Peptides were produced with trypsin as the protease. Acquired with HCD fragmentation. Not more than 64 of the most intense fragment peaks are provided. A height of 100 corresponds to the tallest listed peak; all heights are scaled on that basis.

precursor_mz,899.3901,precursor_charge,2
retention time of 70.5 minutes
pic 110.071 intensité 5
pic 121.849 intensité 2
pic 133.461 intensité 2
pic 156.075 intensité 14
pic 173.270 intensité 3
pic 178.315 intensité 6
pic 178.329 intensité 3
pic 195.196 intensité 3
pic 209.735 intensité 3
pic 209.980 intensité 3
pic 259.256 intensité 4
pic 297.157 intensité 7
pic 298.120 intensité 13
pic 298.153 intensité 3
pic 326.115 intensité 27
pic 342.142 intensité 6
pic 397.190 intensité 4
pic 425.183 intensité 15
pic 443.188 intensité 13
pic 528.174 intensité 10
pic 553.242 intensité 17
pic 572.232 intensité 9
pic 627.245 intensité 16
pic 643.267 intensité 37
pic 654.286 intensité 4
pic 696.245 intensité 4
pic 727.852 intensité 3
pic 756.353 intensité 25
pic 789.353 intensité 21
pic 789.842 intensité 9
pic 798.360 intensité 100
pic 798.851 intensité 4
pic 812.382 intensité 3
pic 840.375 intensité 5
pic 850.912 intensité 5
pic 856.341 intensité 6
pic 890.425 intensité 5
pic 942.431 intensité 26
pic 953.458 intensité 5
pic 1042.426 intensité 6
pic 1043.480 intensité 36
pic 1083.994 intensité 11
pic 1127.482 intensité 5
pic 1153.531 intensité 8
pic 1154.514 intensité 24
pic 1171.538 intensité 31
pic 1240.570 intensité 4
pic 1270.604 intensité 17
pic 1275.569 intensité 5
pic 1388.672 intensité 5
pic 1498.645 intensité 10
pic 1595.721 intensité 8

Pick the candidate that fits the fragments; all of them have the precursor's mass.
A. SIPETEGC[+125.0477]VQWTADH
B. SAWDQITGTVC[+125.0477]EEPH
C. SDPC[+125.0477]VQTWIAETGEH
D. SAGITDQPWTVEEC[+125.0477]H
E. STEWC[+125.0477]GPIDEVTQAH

C
In terms of matched b and y ions, the counts are 3 for A, 1 for B, 17 for C, 1 for D and 1 for E.

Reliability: secure, 99%
Peak annotations:
110.071 → immonium H
156.075 → y1
298.120 → int(PC[+125.0477]-CO)
326.115 → int(PC[+125.0477])
342.142 → y3
425.183 → y4-H2O
443.188 → y4
528.174 → b4
553.242 → int(PC[+125.0477]VQ)
572.232 → y5
627.245 → b5
643.267 → y6
756.353 → y7
789.353 → y13-H2O 2+
789.842 → y13-NH3 2+
798.360 → y13 2+
840.375 → int(PC[+125.0477]VQTW)
856.341 → b7
942.431 → y8
1042.426 → b8
1043.480 → y9
1153.531 → y10-H2O
1154.514 → y10-NH3
1171.538 → y10
1270.604 → y11
1498.645 → y12
1595.721 → y13